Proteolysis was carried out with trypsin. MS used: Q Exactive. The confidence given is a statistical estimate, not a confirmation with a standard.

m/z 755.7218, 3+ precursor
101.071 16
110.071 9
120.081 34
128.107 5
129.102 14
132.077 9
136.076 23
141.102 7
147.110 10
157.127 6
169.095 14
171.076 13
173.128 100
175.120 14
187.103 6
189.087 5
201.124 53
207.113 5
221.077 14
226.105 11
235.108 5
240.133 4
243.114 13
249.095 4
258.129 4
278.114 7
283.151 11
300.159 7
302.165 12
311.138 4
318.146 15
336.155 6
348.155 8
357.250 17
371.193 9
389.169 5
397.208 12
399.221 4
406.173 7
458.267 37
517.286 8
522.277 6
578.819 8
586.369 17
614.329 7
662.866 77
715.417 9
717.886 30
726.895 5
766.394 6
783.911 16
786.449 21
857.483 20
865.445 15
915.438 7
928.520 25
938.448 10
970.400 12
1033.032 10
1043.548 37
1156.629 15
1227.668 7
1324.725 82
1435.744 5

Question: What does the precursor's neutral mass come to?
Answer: Using (m/z − 1.00728) × 3, the mass is 2264.144 Da.

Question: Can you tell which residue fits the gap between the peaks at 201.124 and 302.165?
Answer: Taking the difference yields 101.041, in agreement with threonine (T), residue mass 101.048.

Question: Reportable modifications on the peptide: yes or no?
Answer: None.

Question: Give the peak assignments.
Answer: y1 = 175.12, y4 = 458.27, y5 = 586.37, y6 = 715.42, y7 = 786.45, y8 = 857.48, y9 = 928.52, y10 = 1043.55, y10(2+) = 522.28, y11 = 1156.63, y11(2+) = 578.82, y12 = 1227.67, y12(2+) = 614.33, y13 = 1324.73, y13(2+) = 662.87, y14(2+) = 726.90, y15(2+) = 783.91, y16(2+) = 865.45, y19(2+) = 1033.03, b2 = 201.12, b3 = 302.17, y14-NH3 = 1435.74, y14-H2O(2+) = 717.89, b4-H2O = 371.19, a2 = 173.13, int(PA-CO) = 141.10, int(PA) = 169.10, int(TS-H2O) = 171.08, int(TS) = 189.09, int(SF-CO) = 207.11, int(SF) = 235.11, int(YN) = 278.11, int(FY) = 311.14, int(TSF-H2O) = 318.15, int(TSF) = 336.16, int(PAID) = 397.21, int(YNQ) = 406.17, Q immonium = 101.07, F immonium = 120.08, Y immonium = 136.08

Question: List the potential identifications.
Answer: TVTSFYNQPAIDAAAEKPSVR - 99%

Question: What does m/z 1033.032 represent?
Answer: The ion y19(2+) gives the peak at m/z 1033.032; it corresponds to the last 19 residues (TSFYNQPAIDAAAEKPSVR), charge 2+.

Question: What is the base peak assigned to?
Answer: m/z 173.128 is assigned as a2, that is, the first 2 residues (TV), charge 1+, minus CO.

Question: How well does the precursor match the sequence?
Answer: That is an error of -0.1 ppm, since the calculated m/z is 755.7218.

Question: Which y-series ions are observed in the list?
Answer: y1, y4, y5, y6, y7, y8, y9, y10, y11, y12, y13, y14, y15, y16 and y19.